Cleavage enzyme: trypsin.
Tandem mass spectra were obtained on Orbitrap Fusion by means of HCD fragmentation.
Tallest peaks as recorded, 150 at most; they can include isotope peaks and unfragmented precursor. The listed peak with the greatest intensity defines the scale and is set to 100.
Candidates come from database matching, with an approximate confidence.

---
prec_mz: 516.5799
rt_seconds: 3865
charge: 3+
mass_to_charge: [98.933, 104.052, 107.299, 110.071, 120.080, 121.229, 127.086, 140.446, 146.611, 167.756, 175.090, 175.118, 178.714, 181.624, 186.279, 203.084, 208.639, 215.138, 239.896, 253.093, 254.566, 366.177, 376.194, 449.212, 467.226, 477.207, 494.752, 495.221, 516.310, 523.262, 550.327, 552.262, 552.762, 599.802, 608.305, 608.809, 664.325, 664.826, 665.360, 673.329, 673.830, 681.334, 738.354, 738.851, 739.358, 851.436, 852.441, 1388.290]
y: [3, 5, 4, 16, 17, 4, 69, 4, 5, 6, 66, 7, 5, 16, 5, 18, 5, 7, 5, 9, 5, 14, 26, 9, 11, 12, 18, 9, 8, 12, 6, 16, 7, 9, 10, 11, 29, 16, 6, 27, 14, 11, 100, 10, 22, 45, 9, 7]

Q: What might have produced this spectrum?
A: AMELDHLGGTFGGSR (prob. 99%)

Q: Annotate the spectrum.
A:
738.354	y8
175.090	a2
851.436	y9
664.325	y13-H2O++
673.329	y13++
376.194	y4
739.358	y8 isotope
494.752	y10++
203.084	b2
120.080	F immonium
110.071	H immonium
552.262	y11++
664.826	y13-H2O++ isotope
366.177	LDH internal
673.830	y13++ isotope
523.262	y5
608.809	y12++
681.334	y7
495.221	ELDH internal
852.441	y9 isotope
599.802	y12-H2O++
253.093	DH internal
175.118	y1
552.762	y11++ isotope
104.052	M immonium

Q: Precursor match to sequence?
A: Error -1.3 ppm vs. calculated m/z 516.5806.

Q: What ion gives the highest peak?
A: The signal at m/z 738.354 is annotated y8: the last 8 residues (GGTFGGSR), charge 1+.

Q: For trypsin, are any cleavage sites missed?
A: It has none.

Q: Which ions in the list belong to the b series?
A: b2.